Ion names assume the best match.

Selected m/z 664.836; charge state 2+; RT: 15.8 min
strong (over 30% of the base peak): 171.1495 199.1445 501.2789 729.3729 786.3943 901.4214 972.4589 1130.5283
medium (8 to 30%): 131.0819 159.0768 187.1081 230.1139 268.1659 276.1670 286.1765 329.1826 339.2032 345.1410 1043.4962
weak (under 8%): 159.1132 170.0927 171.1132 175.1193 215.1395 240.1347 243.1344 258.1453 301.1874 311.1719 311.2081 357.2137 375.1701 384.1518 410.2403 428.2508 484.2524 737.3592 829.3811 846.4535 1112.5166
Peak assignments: 175.12 is y(1), 276.17 is y(2), 501.28 is y(4), 729.37 is y(6), 786.39 is y(7), 901.42 is y(8), 972.46 is y(9), 1043.50 is y(10), 1130.53 is y(11), 199.14 is b(2), 286.18 is b(3), 357.21 is b(4), 428.25 is b(5), 484.25 is y(4)-NH3, 1112.52 is y(11)-H2O, 268.17 is b(3)-H2O, 339.20 is b(4)-H2O, 410.24 is b(5)-H2O, 171.15 is a(2), 131.08 is int SA-CO, 159.08 is int SA, 159.11 is int VS-CO, 187.11 is int VS, 230.11 is int QT, 240.13 is int VSA-H2O, 258.15 is int VSA, 329.18 is int VSAA, 345.14 is int SAAD
Potential peptides:
- VVSAADGPMPQTR	almost certain, 99%
Molecular formula: C55H93N17O19S
Monoisotopic mass: 1327.6554 Da
Share of listed intensity explained: 93%
Cleavages seen: 9 of 12
From protein: Elongation factor Tu (tuf1, Q5ZYP5)
Protein positions: 105-117
Organism: Legionella pneumophila
Precursor neutral mass: 1327.657 Da
Specificity: one end was not made by the enzyme

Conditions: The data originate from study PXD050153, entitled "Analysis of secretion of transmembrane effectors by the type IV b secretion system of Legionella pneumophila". Organism(s): Legionella pneumophila. The digesting enzyme was trypsin. Fragmentation: HCD; instrument: Q Exactive.